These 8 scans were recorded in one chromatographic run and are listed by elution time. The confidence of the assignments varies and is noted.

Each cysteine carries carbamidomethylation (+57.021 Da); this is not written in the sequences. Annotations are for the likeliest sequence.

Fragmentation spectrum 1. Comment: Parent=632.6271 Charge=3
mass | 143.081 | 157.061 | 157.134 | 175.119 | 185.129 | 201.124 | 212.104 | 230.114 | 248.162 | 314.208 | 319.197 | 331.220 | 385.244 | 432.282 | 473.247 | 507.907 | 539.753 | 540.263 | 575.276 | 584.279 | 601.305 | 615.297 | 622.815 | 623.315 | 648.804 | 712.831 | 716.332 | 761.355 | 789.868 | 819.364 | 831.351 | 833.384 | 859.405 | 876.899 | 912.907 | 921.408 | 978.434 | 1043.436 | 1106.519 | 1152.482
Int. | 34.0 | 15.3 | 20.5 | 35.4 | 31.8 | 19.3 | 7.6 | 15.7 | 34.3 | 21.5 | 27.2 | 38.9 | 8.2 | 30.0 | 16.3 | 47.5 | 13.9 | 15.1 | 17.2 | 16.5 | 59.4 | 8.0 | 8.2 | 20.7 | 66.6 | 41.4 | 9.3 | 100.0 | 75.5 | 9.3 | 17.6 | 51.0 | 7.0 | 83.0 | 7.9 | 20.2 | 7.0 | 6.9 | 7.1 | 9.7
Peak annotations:
mz,ion
175.119,y1 +R
473.247,y4 +PNS
601.305,y5 +Q
716.332,y6 +D
1043.436,y9 +PDD
648.804,y11 2+ +PR
712.831,y13 2+ +GA
761.355,y14 2+ +P
789.868,y15 2+ +G
833.384,y16 2+ +S
876.899,y17 2+ +S
143.081,b2 +AA
230.114,b3 +S
584.279,y5-NH3
212.104,b3-H2O
Peptide call: AASSGPGAPRPDDDQPNSR picked at isotope +1
Match confidence: confident
Runners-up: -
Mods: none; Organism: Frankia alni; Residues whose order the peaks leave open: G7-A8, P9-R10, P11-D13, P16-S18

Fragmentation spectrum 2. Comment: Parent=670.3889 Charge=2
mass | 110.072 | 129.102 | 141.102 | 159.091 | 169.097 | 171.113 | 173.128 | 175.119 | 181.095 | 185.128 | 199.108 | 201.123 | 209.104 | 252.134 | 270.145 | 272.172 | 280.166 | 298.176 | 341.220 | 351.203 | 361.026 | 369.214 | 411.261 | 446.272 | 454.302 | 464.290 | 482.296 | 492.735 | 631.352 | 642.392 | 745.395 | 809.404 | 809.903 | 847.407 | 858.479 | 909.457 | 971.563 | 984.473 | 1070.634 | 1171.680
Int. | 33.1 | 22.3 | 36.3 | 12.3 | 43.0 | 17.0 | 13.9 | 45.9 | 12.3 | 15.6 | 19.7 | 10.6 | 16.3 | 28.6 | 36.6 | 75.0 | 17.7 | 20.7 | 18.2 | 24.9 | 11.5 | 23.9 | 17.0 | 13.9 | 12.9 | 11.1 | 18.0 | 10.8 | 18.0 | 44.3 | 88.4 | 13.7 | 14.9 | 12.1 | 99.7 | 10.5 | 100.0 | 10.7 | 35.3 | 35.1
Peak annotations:
mz,ion
175.119,y1 +R
446.272,y4 +GIT
631.352,y6 +NA
745.395,y7 +N
858.479,y8 +I
971.563,y9 +L
1070.634,y10 +V
1171.680,y11 +T
169.097,b2 +AP
270.145,b3 +T
369.214,b4 +V
482.296,b5 +L
252.134,b3-H2O
351.203,b4-H2O
464.290,b5-H2O
141.102,a2
341.220,a4
454.302,a5
171.113,GI internal
173.128,TV-CO internal
199.108,PT internal
201.123,TV internal
280.166,PTV-H2O internal
298.176,PTV internal
411.261,PTVL internal
Peptide call: APTVLINNAGITR
Match confidence: confident
Runners-up: -
Mods: none; Precursor error: +1.0 ppm; Organism: Frankia alni; Residues whose order the peaks leave open: A1-P2, N8-A9, G10-T12

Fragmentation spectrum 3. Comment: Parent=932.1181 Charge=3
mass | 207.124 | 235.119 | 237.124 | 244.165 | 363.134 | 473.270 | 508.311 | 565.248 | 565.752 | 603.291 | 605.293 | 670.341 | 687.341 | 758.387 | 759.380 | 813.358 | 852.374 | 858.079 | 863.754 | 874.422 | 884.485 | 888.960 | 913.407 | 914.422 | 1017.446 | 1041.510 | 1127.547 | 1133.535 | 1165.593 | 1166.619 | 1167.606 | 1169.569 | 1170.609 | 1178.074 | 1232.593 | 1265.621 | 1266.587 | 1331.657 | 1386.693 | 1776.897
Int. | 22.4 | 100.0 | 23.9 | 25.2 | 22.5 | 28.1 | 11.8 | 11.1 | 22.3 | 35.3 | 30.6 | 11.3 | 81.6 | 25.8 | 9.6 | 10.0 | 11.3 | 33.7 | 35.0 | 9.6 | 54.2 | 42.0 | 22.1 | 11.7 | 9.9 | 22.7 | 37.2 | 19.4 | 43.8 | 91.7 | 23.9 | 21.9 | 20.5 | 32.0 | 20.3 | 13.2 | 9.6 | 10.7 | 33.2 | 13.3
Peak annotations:
mz,ion
508.311,y4
1776.897,y15
888.960,y15 2+
1041.510,y18 2+ +SAF
1127.547,y20 2+ +GD
1178.074,y21 2+ +T
863.754,y23 3+ +PH
1017.446,b10
670.341,y11-NH3 2+
1169.569,y21-NH3 2+
852.374,b9-H2O
Peptide call: GFPHTGDSAFPGEHNINHQIETFIK picked at isotope +1
Match confidence: possible
Runners-up: -

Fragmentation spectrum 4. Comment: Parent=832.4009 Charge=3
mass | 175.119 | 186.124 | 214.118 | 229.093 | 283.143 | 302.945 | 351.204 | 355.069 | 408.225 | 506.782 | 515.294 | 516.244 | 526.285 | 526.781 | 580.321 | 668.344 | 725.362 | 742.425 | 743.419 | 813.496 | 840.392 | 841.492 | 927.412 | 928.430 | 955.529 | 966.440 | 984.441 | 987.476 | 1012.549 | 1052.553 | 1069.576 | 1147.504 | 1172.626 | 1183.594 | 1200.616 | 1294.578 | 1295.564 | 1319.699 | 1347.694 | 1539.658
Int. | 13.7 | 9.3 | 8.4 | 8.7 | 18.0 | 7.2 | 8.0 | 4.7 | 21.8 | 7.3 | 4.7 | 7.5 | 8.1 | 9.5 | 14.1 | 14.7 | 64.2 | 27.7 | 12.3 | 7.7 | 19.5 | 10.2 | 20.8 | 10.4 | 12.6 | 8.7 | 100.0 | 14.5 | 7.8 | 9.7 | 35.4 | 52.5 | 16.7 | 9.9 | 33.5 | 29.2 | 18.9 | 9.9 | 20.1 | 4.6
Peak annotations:
mz,ion
351.204,y3 +GFK
408.225,y4 +G
668.344,y6 +PY
725.362,y7 +G
840.392,y8 +D
927.412,y9 +S
984.441,y10 +G
1147.504,y11 +Y
1294.578,y12 +F
1539.658,y15 +GGM
186.124,b3 2+ +IRT
515.294,b5 +GS
742.425,b7 +IN
841.492,b8 +V
955.529,b9 +N
1012.549,b10 +G
506.782,b10 2+
1069.576,b11 +G
1200.616,b12 +M
1347.694,b13 +F
966.440,y10-H2O
1052.553,b11-NH3
526.285,b11-H2O 2+
526.781,b11-NH3 2+
1183.594,b12-NH3
813.496,a8
1172.626,a12
1319.699,a13
214.118,NV internal
229.093,NGG internal
Peptide call: IRTGSINVNGGMFYGSDGPYGGFK picked at isotope +1
Match confidence: confident
Runners-up: -
Mods: none; Organism: Frankia alni; Residues whose order the peaks leave open: I1-T3, G4-S5, I6-N7, P19-Y20, G22-K24

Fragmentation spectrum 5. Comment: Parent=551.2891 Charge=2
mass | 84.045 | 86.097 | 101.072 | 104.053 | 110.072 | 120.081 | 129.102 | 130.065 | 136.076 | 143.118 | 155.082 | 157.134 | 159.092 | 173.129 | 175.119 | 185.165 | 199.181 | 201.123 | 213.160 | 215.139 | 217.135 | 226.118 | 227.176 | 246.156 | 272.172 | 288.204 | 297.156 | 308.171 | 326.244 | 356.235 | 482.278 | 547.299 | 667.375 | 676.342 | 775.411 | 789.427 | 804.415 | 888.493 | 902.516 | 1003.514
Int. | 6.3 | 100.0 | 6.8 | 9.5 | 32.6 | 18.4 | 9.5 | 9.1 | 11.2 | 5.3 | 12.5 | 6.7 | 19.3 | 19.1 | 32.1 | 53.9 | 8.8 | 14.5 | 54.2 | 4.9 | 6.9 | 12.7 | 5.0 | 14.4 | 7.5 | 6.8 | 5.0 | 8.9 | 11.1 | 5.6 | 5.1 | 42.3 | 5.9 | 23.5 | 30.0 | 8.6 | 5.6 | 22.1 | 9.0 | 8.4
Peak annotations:
mz,ion
175.119,y1 +R
288.204,y2 +L
804.415,y6
1003.514,y9 +GAA
155.082,b2 +PG
226.118,b3 +A
297.156,b4 +A
86.097,imm(L/I)
159.092,imm(W)
Peptide call: PGAAWCGLLR picked at isotope +1
Match confidence: confident
Runners-up: -
Mods: only the fixed ones; Organism: Frankia alni; Residues whose order the peaks leave open: W5-L8

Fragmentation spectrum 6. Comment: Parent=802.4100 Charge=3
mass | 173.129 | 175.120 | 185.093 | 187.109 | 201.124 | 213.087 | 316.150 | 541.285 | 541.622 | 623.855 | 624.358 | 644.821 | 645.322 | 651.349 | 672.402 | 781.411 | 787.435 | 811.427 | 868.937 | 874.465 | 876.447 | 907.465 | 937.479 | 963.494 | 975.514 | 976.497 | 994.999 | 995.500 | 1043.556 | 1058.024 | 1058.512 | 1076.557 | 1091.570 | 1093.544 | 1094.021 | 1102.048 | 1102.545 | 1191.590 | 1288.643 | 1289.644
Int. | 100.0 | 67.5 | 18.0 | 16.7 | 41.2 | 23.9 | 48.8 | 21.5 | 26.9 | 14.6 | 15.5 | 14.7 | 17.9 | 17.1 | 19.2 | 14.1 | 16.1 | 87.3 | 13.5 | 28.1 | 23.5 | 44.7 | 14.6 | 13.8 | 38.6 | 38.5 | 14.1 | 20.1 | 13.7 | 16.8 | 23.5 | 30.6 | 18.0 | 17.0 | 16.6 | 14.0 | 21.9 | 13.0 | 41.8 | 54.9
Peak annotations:
mz,ion
175.120,y1 +R
1076.557,y9
937.479,y17 2+
994.999,y18 2+ +D
1102.048,y20 2+ +DV
201.124,b2 +SI
316.150,b3 +D
1093.544,y20-NH3 2+
173.129,a2
995.500,y18 2+ M+1
1102.545,y20 2+ M+1
Peptide call: SIDVDAQGEVAELKDNINAM(+15.99)VR picked at isotope +2
Match confidence: likely
Runners-up: -

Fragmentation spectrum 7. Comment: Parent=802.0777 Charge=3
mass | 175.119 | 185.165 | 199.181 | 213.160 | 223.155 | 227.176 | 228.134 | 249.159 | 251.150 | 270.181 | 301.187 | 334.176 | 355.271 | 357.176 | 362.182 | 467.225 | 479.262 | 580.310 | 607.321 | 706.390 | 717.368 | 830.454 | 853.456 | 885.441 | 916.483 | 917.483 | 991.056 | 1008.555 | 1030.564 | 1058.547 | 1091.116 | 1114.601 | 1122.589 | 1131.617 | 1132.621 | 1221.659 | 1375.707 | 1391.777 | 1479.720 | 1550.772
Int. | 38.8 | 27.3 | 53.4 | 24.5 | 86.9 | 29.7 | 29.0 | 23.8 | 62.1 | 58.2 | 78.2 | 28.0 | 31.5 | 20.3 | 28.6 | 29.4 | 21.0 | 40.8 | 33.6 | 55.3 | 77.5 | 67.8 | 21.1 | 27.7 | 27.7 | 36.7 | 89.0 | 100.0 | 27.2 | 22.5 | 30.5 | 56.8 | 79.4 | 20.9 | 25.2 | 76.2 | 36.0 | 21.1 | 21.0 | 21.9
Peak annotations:
mz,ion
175.119,y1 +R
467.225,y3 +YE
580.310,y4 +L
717.368,y5 +H
830.454,y6 +I
1114.601,y9 +GNI
1479.720,y12 +DSY
1550.772,y13 +A
251.150,b2 +HI
479.262,b4 +EV
607.321,b5 +Q
706.390,b6 +V
853.456,b7 +F
362.182,b3-H2O
223.155,a2
357.176,EVQ internal
Peptide call: HIEVQVFADSYGNIIHLYER picked at isotope +1
Match confidence: confident
Runners-up: -
Mods: none; Organism: Frankia alni; Residues whose order the peaks leave open: H1-I2, E3-V4, D9-Y11, G12-I14, Y18-E19

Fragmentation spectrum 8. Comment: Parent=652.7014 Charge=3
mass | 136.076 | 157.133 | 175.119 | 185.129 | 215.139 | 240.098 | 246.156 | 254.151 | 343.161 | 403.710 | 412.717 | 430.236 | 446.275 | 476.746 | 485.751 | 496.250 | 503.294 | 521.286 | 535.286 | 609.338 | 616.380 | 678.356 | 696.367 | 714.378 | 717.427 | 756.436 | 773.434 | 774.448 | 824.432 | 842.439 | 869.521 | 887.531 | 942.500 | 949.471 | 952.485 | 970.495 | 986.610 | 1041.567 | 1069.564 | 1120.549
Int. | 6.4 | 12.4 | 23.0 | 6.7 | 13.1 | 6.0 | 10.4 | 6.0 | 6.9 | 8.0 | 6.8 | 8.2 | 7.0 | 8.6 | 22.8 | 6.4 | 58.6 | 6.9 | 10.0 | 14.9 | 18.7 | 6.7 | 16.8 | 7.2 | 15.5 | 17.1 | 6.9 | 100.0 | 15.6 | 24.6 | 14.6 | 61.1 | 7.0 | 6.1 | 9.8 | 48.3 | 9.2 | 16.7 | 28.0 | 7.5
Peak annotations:
mz,ion
175.119,y1 +R
246.156,y2 +A
446.275,y4 +TV
503.294,y5 +G
616.380,y6 +L
717.427,y7 +T
774.448,y8 +G
887.531,y9 +L
714.378,b6
842.439,b7 +Q
970.495,b8 +Q
485.751,b8 2+
1069.564,b9 +V
535.286,b9 2+
756.436,y8-H2O
869.521,y9-H2O
496.250,b4-H2O
609.338,b5-H2O
696.367,b6-H2O
824.432,b7-H2O
412.717,b7-H2O 2+
952.485,b8-H2O
476.746,b8-H2O 2+
215.139,a2
942.500,a8
1041.567,a9
Peptide call: ELDRLSQQVLGTLGTVAR
Match confidence: confident
Runners-up: -
Mods: none; Precursor error: +1.2 ppm; Organism: Frankia alni; Residues whose order the peaks leave open: E1-S6, T15-V16

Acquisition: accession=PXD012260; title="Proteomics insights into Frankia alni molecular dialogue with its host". The sample was sourced from Frankia alni ACN14a. Proteomic profiling of the nitrogen-fixing actinobacterium Frankia alni ACN14a to define proteins involved in its molecular dialogue with its actinorhizal plant host. The sample: strain: ACN14a. Enzymatic digestion was performed using trypsin. Source instrument: Q Exactive.